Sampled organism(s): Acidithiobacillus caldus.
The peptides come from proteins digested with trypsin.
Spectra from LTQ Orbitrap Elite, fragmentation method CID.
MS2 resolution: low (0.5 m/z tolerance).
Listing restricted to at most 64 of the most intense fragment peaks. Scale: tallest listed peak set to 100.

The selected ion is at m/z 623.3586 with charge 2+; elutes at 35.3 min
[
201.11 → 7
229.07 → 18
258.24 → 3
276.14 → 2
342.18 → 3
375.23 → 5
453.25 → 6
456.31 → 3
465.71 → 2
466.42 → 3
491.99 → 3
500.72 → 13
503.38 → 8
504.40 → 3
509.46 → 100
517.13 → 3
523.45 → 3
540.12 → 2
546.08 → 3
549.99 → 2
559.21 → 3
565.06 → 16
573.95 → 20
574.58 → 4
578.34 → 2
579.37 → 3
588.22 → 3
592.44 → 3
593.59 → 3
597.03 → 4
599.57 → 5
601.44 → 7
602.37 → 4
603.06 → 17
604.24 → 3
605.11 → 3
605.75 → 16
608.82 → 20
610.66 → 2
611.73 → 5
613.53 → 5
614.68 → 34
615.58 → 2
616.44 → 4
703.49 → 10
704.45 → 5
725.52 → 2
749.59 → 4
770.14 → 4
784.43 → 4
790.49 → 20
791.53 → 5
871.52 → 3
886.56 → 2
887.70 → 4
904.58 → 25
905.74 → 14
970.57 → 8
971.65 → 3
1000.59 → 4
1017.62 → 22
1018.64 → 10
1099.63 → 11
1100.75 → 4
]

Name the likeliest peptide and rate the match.
VEINSSIKVEK (confidence 0.99)

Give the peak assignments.
276.14 [y2], 375.23 [y3], 503.38 [y4], 616.44 [y5], 703.49 [y6], 790.49 [y7], 904.58 [y8], 1017.62 [y9], 509.46 [y9++], 573.95 [y10++], 229.07 [b2], 342.18 [b3], 456.31 [b4], 871.52 [b8], 970.57 [b9], 1099.63 [b10], 258.24 [y2-H2O], 886.56 [y8-H2O], 1000.59 [y9-NH3], 565.06 [y10-H2O++], 201.11 [a2], 614.68 [p-H2O++], 504.40 [y4 13C], 704.45 [y6 13C], 791.53 [y7 13C], 905.74 [y8 13C], 971.65 [b9 13C], 1018.64 [y9 13C], 1100.75 [b10 13C]

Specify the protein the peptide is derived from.
OmpA-like domain-containing protein (BAE27_10075, A0A1E7YLP5), residues 206 to 216 (other genes whose proteins hold it: 1).

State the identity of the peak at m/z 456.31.
m/z 456.31 represents b4, namely the first 4 residues (VEIN), charge 1+.

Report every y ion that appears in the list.
y2, y3, y4, y5, y6, y7, y8, y9 and y10.